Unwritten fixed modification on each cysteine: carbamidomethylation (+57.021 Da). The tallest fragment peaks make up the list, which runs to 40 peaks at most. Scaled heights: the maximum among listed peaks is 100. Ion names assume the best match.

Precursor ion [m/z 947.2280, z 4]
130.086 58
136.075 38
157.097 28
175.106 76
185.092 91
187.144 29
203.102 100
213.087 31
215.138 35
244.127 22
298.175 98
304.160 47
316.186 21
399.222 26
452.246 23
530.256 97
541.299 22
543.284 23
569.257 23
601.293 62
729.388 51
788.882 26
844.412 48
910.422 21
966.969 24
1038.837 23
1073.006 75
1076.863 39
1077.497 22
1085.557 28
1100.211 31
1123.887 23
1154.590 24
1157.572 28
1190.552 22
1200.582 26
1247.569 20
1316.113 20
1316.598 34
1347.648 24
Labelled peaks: Y immonium at 136.075 | a2 at 175.106 | b2-H2O at 185.092 | internal-TL-CO at 187.144 | b2 at 203.102 | internal-PD at 213.087 | internal-TL at 215.138 | internal-DK at 244.127 | b3-H2O at 298.175 | y2 at 304.160 | b3 at 316.186 | b4-H2O at 399.222 | y4 at 530.256 | b6-H2O at 541.299 | y9^2+ at 543.284 | internal-PDINE at 569.257 | y5 at 601.293 | y6 at 729.388 | y14^2+ at 788.882 | y7 at 844.412 | y16^2+ at 910.422 | y17^2+ at 966.969 | y27^3+ at 1038.837 | y19^2+ at 1073.006 | y9 at 1085.557 | y29^3+ at 1100.211 | y30^3+ at 1123.887 | y31^3+ at 1157.572 | y10 at 1200.582 | y22^2+ at 1247.569 | y11 at 1347.648
Likeliest peptide: TTLTAAITK[+42.0106]VLHDAYPDINEASAFDQIDKAPEER
Conf.: 0.99
Modifications: acetylation on K9
Chemical formula: C166H261N43O58
Precursor mass error: +0.9 ppm
Matched intensity: 83%
Bonds covered: 18 of 33
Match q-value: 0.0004
Protein match: Elongation factor Tu-1 (tuf1, P40174)
Precursor neutral mass: 3784.883 Da
Order taken from the database: A6-I7, T8-H12, D13-Y15, P16-D17, N19-E20, A21-A23, Q26-I27, P31-E32, E33-R34

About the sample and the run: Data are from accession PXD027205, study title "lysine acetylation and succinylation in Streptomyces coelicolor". Species: Streptomyces coelicolor. The enzyme used for digestion was trypsin. The peptide ions were fragmented by HCD; the mass spectrometer was Q Exactive HF-X.